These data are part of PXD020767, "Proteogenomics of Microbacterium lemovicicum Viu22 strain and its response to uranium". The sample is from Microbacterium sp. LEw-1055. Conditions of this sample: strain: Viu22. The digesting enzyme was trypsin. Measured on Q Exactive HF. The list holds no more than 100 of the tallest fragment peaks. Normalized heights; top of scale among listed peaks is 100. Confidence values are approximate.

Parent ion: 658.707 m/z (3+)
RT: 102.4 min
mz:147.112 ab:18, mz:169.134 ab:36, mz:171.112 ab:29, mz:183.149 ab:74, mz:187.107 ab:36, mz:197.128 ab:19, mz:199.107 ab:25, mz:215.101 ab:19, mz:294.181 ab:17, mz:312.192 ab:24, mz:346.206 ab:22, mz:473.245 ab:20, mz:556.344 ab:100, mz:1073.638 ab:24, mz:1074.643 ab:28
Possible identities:
* TPLFDVEVPVLAHPLAQK (prob. 90%)
Elemental formula: C93H148N22O25 | Theoretical neutral mass: 1973.0986 Da | Matched intensity: 81% | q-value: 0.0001 | From protein: Valine--tRNA ligase (valS, A0A147F226) | Location: 278-295 | Neutral mass: 1973.099 Da | Order not shown by the fragments: T1-P2, F4-V8, P9-H13, P14-L15, A16-Q17
Matched peaks: y1 (147.112) | int. VP-CO (169.134) | a2 (171.112) | int. DV-CO (187.107) | int. VP (197.128) | b2 (199.107) | int. DV (215.101) | b3-H2O (294.181) | b3 (312.192) | y3 (346.206) | y5 (556.344) | y10 (1073.638) | y10+i (1074.643)